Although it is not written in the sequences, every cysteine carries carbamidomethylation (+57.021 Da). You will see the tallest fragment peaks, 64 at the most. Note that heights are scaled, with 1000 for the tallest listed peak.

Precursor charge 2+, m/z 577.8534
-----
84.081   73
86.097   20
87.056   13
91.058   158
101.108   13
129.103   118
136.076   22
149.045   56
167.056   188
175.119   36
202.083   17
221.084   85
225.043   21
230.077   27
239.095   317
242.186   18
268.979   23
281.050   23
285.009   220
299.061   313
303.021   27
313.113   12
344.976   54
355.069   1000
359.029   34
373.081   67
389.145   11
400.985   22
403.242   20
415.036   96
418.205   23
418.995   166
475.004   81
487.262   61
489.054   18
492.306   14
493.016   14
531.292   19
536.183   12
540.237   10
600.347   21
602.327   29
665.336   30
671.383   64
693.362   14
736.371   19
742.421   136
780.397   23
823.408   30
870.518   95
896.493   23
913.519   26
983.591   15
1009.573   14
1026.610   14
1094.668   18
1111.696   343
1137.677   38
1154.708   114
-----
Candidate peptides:
  KLK[Carbamyl]AALPNTR 40%
Observed mass: 1153.692 Da
Fragment assignments:
175.119  y(1)
487.262  y(4)
600.347  y(5)
671.383  y(6)
742.421  y(7)
913.519  y(8)
1026.610  y(9)
242.186  b(2)
896.493  y(8)-NH3
1009.573  y(9)-NH3
101.108  a(1)
1154.708  precursor
84.081  imm. K-NH3
86.097  imm. L/I
87.056  imm. N

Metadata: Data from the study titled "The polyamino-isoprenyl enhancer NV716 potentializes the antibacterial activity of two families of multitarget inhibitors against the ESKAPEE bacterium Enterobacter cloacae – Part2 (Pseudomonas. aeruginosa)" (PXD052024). organism=Pseudomonas aeruginosa BWHPSA046. Conditions of this sample: strain: PAO1; material: total cell lysate; extract: streptavidin enrichment of desthiobiotin-clicked proteins. The sample was digested using trypsin. Instrument | Q Exactive Plus. Peaks come from MaxQuant's processed lists, in which most multiply charged fragments are given as 1+.